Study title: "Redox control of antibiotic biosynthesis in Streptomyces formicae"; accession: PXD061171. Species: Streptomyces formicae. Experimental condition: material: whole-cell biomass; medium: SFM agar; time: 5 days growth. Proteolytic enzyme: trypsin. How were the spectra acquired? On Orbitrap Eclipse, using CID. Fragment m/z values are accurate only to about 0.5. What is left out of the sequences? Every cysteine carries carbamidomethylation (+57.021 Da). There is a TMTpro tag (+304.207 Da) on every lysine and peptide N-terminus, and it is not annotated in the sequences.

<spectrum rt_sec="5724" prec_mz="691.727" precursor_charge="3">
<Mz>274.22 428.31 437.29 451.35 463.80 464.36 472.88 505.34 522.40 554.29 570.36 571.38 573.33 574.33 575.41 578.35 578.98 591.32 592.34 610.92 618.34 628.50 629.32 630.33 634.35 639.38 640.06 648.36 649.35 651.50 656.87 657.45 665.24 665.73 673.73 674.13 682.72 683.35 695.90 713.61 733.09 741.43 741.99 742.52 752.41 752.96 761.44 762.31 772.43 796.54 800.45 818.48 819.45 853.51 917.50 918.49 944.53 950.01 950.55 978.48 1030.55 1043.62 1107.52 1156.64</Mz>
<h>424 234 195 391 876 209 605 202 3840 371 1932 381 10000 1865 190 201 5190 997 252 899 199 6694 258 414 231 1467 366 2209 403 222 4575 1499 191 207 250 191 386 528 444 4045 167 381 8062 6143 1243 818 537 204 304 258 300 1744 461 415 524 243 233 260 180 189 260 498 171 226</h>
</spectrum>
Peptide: FGPGESVEIGLLPIGGAR
Estimated probability: 90%
Calculated mass: 2072.1591 Da
Matched intensity: 11%
Organism: Streptomyces formicae
Observed mass: 2072.159 Da
Matched peaks:
  570.36 y6
  571.38 y6 iso1
  578.35 a3
  610.92 b9++
  639.38 b10++
  683.35 y7
  695.90 b11++
  752.41 b12++
  796.54 y8
  853.51 y9
  950.01 b17++
  978.48 b7
  1107.52 b8